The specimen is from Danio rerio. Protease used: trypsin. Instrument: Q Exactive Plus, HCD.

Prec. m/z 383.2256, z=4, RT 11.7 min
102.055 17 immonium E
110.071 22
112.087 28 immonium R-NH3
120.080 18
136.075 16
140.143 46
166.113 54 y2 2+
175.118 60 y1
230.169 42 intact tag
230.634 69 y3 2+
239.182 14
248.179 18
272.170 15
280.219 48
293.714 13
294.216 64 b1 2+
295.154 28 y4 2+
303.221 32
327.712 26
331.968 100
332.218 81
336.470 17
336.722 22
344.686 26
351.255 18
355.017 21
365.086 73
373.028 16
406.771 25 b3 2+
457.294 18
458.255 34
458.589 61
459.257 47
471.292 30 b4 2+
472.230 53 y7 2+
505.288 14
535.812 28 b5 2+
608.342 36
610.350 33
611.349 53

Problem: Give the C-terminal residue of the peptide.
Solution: Arginine [R].

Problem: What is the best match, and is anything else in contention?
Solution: [TMT6plex]-K[TMT6plex]PQEEERR
P(correct): 99%
Lower-ranked matches: none